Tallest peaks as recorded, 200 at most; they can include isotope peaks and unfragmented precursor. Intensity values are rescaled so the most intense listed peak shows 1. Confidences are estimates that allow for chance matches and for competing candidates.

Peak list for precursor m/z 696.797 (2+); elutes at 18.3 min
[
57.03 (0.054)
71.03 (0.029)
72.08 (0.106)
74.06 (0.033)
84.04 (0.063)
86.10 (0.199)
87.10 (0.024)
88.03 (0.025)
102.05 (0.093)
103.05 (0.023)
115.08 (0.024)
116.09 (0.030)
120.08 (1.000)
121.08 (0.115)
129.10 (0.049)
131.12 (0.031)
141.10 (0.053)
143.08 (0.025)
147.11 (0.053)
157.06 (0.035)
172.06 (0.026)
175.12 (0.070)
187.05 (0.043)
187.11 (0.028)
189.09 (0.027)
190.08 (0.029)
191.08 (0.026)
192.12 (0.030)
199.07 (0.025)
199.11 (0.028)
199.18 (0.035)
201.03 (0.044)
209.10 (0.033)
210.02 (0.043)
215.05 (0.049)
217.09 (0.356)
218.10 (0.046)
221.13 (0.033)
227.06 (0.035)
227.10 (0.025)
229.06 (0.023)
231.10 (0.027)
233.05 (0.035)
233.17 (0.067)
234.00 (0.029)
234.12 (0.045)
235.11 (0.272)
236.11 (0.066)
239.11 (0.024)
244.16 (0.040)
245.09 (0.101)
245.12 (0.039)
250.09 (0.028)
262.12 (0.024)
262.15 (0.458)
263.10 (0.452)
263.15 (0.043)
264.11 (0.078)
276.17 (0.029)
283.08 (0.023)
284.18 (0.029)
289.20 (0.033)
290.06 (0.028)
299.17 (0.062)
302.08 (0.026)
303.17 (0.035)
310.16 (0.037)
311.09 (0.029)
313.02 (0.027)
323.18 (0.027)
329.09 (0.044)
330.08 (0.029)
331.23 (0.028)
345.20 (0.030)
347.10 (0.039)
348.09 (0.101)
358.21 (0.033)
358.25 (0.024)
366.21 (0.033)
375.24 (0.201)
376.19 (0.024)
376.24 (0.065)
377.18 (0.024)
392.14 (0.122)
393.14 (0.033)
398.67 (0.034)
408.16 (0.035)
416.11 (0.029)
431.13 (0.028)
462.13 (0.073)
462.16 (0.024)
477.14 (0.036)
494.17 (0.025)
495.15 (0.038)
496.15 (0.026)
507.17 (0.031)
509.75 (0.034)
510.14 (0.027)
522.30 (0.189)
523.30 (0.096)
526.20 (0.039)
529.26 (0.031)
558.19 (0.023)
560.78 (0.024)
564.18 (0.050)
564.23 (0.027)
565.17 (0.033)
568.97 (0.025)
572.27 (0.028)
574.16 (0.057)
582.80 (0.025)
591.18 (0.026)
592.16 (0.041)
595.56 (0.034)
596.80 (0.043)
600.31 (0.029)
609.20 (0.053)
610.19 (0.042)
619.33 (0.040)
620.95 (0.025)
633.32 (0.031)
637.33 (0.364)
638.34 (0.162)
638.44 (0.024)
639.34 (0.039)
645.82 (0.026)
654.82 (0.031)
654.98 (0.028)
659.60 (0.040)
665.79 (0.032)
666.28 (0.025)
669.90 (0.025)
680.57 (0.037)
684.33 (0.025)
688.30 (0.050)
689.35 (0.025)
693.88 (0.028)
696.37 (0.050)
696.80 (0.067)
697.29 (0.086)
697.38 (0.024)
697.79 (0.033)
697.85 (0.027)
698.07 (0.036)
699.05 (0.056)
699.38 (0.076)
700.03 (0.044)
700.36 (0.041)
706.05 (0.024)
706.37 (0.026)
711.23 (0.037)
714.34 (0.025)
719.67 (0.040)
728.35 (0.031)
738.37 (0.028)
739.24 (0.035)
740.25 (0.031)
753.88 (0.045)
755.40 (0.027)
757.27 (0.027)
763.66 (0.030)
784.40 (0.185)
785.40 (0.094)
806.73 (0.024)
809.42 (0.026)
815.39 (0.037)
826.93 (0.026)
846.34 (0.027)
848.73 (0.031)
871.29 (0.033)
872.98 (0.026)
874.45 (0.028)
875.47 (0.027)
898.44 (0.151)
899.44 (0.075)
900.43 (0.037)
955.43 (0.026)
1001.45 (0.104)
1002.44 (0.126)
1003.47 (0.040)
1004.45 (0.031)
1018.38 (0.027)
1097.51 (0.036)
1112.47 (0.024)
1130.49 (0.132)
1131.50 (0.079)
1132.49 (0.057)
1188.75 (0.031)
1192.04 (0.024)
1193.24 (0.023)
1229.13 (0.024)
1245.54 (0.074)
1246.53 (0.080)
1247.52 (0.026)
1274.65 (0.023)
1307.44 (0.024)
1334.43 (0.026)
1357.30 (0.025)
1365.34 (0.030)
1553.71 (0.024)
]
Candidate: FDECNFDFISR (99%)
Mods: none
Monoisotopic mass: 1391.5816 Da
Source protein: CD59 glycoprotein (CD59, O62680)
Marked peaks: 86.10 imm L/I; 87.10 imm L/I iso1; 120.08 imm F; 121.08 imm F iso1; 175.12 y1; 234.12 int. NF-CO; 235.11 a2; 262.12 int. NF; 262.15 y2; 263.10 b2; 263.15 y2 iso1; 264.11 b2 iso1; 329.09 int. ECN-H2O; 330.08 int. DEC-H2O; 347.10 int. ECN; 348.09 int. DEC; 358.21 y3-NH3; 375.24 y3; 376.19 int. DFI; 376.24 y3 iso1; 392.14 b3; 462.13 int. DECN; 477.14 b4-H2O; 494.17 int. ECNF; 495.15 b4; 496.15 b4 iso1; 522.30 y4; 523.30 y4 iso1; 591.18 b5-H2O; 592.16 b5-NH3; 609.20 b5; 619.33 y5-H2O; 637.33 y5; 638.34 y5 iso1; 639.34 y5 iso2; 688.30 precursor-NH3^2; 696.80 precursor^2; 739.24 b6-NH3; 740.25 b6-NH3 iso1; 784.40 y6; 785.40 y6 iso1; 871.29 b7; 898.44 y7; 899.44 y7 iso1; 1001.45 y8; 1002.44 y8 iso1; 1018.38 b8; 1112.47 y9-H2O; 1130.49 y9; 1131.50 y9 iso1; 1245.54 y10; 1246.53 y10 iso1; 1247.52 y10 iso2

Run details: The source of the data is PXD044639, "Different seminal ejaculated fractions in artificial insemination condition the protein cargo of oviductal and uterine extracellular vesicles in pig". Sample: Sus scrofa domesticus. Sample details: strain: Large White x Landrace crossbred sows; time: day 6 after onset of estrus or insemination; method: Agilent 6550 Q-TOF, reversed-phase C18, positive ESI, auto MS/MS. The proteins underwent trypsin digestion. Tandem mass spectra were obtained by CID.